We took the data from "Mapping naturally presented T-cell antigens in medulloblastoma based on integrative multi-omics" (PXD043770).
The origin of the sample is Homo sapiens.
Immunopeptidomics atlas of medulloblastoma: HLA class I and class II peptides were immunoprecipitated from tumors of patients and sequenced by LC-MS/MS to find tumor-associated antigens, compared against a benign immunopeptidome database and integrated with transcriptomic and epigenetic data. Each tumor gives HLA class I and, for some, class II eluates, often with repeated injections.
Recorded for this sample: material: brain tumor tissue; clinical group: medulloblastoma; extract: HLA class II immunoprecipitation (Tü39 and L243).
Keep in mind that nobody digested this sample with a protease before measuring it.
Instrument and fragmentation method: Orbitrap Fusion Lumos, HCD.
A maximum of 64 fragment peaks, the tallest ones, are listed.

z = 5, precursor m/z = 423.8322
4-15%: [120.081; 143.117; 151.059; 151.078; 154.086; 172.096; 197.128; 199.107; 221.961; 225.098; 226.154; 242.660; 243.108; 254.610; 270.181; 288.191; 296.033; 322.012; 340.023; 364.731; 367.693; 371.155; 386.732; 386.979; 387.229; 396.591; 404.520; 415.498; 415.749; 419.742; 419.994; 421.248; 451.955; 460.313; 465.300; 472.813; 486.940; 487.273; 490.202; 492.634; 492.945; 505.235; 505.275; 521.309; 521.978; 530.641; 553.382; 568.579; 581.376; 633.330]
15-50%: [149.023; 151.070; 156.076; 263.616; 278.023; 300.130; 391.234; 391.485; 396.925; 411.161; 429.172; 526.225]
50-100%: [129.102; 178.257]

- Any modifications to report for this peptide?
  None to report.

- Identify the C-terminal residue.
  Histidine, written H.

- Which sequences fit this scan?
  SSRSSKTFKPKKNIPEGSH 0.99

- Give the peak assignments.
  imm. F 120.081 | y1 156.076 | y2-H2O 225.098 | y2 243.108 | y5-H2O++ 254.610 | y5++ 263.616 | y3 300.130 | b7++ 367.693 | int PEGS 371.155 | y4-H2O 411.161 | y4 429.172 | b13+++ 492.945 | b5 505.235 | b9++ 505.275 | y5 526.225 | b14+++ 530.641 | int PKKNI 581.376 | b6 633.330

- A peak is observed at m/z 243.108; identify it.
  Identity of m/z 243.108: y2 - the last 2 residues (SH), charge 1+.